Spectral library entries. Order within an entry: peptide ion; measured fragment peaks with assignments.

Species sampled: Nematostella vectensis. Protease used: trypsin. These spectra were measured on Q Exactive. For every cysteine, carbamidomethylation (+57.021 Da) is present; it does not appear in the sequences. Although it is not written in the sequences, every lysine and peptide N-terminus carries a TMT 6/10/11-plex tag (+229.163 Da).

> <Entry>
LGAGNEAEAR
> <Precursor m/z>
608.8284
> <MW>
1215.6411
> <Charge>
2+
ProductMz & Int. & ion \\
102.055 & 17 & immonium E \\
110.071 & 4 &  \\
112.087 & 8 & immonium R-NH3 \\
114.066 & 8 &  \\
115.087 & 5 &  \\
116.071 & 6 &  \\
157.108 & 2 & y1-H2O \\
158.092 & 19 & y1-NH3 \\
172.071 & 2 & int GN \\
175.118 & 54 & y1 \\
175.156 & 2 &  \\
176.159 & 8 &  \\
183.076 & 2 & int EA-H2O \\
186.123 & 2 &  \\
188.159 & 8 &  \\
201.086 & 6 & int EA \\
229.129 & 15 & y2-NH3 \\
230.170 & 75 & tag ion \\
244.092 & 2 & int NE \\
246.155 & 96 & y2 \\
315.258 & 21 & a1 \\
340.161 & 5 &  \\
343.253 & 25 & b1 \\
358.171 & 2 & y3-NH3 \\
372.150 & 2 & int AGNE \\
375.198 & 2 & y3 \\
400.275 & 12 & b2 \\
421.730 & 4 &  \\
429.175 & 2 &  \\
429.209 & 2 & y4-NH3 \\
443.317 & 5 & a3 \\
445.241 & 2 &  \\
445.742 & 5 &  \\
446.234 & 23 & y4 \\
471.312 & 14 & b3 \\
528.333 & 9 & b4 \\
545.359 & 2 &  \\
560.799 & 2 &  \\
575.277 & 3 & y5 \\
614.380 & 3 & a5 \\
642.375 & 24 & b5 \\
672.293 & 3 & y6-NH3 \\
689.319 & 2 & y6 \\
743.423 & 10 & a6 \\
746.340 & 10 & y7 \\
754.391 & 9 & b6-NH3 \\
771.418 & 56 & b6 \\
814.367 & 2 &  \\
814.460 & 4 & a7 \\
817.377 & 7 & y8 \\
842.455 & 26 & b7 \\
857.370 & 3 & y9-NH3 \\
874.398 & 45 & y9 \\
943.501 & 12 & a8 \\
953.489 & 2 & b8-H2O \\
954.471 & 2 & b8-NH3 \\
971.497 & 41 & b8 \\
987.482 & 19 &  \\
1014.544 & 2 &  \\
1023.484 & 2 &  \\
1041.496 & 10 &  \\
1058.520 & 28 &  \\
1059.517 & 100 &  \\
1198.635 & 6 &  \\
Probability correct: 0.99

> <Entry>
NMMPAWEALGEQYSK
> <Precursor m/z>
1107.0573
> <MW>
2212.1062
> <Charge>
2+
ProductMz & Int. & ion \\
100.103 & 5 &  \\
110.071 & 11 &  \\
120.081 & 4 &  \\
136.075 & 12 & immonium Y \\
138.054 & 4 &  \\
140.047 & 16 &  \\
159.091 & 4 & immonium W \\
164.046 & 4 &  \\
168.065 & 7 &  \\
175.118 & 10 &  \\
176.159 & 17 &  \\
186.075 & 4 &  \\
188.159 & 8 &  \\
212.102 & 4 &  \\
230.169 & 100 & tag ion \\
248.180 & 6 &  \\
268.128 & 5 &  \\
307.104 & 4 &  \\
315.259 & 13 &  \\
316.217 & 5 & a1 \\
325.114 & 4 &  \\
343.253 & 14 &  \\
344.212 & 31 & b1 \\
351.198 & 4 &  \\
376.274 & 37 & y1 \\
444.299 & 6 &  \\
447.258 & 18 & a2 \\
463.306 & 20 & y2 \\
475.252 & 64 & b2 \\
484.216 & 4 & int PAWE \\
489.357 & 4 &  \\
515.301 & 11 &  \\
549.284 & 4 &  \\
557.385 & 6 &  \\
578.295 & 12 & a3 \\
605.289 & 4 &  \\
606.291 & 60 & b3 \\
626.369 & 13 & y3 \\
669.377 & 4 &  \\
685.478 & 4 &  \\
746.386 & 4 & a5 \\
754.431 & 10 & y4 \\
774.380 & 10 & b5 \\
785.493 & 4 &  \\
836.485 & 8 &  \\
865.454 & 4 & y5-H2O \\
883.465 & 5 & y5 \\
932.463 & 5 & a6 \\
940.491 & 17 & y6 \\
960.459 & 7 & b6 \\
1053.572 & 10 & y7 \\
1089.500 & 12 & b7 \\
1098.544 & 8 & parent-NH3^2 \\
1124.611 & 15 & y8 \\
1160.538 & 12 & b8 \\
1253.651 & 11 & y9 \\
1330.638 & 4 & b10 \\
1439.712 & 7 &  \\
1459.674 & 4 & b11 \\
1510.745 & 5 &  \\
1607.819 & 32 & y12 \\
1738.837 & 6 &  \\
2054.981 & 3 &  \\
2055.974 & 15 &  \\
Probability correct: 0.99